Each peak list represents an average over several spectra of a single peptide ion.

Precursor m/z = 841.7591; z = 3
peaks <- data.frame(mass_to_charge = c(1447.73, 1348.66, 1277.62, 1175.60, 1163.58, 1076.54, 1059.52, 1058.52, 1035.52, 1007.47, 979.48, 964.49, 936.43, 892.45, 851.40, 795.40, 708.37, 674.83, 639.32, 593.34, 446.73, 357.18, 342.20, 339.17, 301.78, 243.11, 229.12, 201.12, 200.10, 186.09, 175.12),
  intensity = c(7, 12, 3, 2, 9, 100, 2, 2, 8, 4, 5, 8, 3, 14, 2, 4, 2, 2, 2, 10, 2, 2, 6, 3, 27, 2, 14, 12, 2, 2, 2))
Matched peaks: 175.12: y1; 593.34: y5; 708.37: y6; 795.40: y7; 892.45: y8; 446.73: y8(2+); 979.48: y9; 1076.54: y10; 1175.60: y11; 229.12: b2; 342.20: b3; 851.40: b7; 964.49: b8; 1035.52: b9; 1163.58: b10; 1277.62: b11; 1348.66: b12; 674.83: b12(2+); 1447.73: b13; 1058.52: y10-18; 1059.52: y10-17; 201.12: a2; 186.09: int. NA; 200.10: int. AQ; 243.11: int. QN
Putative peptide: DLIWEHGLAQNAVPSPSDALFSR
How sure: 0.99
Alternatives: -
Mods: none | Source protein: Phage T7 exclusion protein (pifA, P96329) | Order taken from the database: D1-L2, W4-G7, A19-S22

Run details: Source organism: Escherichia coli. Fragmentation used: HCD.